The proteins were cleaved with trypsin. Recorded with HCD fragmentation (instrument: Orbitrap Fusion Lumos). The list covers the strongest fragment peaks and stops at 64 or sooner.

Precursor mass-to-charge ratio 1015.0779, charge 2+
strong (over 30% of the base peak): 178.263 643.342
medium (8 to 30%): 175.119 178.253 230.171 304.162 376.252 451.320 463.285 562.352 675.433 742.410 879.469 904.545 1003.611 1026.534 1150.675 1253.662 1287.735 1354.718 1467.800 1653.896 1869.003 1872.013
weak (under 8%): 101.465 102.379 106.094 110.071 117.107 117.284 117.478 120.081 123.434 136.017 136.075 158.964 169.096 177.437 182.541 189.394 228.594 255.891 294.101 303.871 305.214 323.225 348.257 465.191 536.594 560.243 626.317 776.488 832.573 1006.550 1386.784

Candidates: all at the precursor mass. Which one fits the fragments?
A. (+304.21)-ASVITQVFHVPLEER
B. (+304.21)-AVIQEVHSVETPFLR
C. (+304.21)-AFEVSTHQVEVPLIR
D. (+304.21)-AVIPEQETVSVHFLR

Final answer: A, (+304.21)-ASVITQVFHVPLEER.

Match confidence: confident, 99%
Matched peaks: 110.07 immonium H; 120.08 immonium F; 175.12 y1; 304.16 y2; 305.21 whole tag; 348.26 a1; 376.25 b1; 463.29 b2; 562.35 b3; 626.32 y5-NH3; 643.34 y5; 675.43 b4; 742.41 y6; 776.49 b5; 879.47 y7; 904.55 b6; 1003.61 b7; 1006.55 parent-NH3++; 1026.53 y8; 1150.68 b8; 1253.66 y10; 1287.74 b9; 1354.72 y11; 1467.80 y12; 1653.90 y14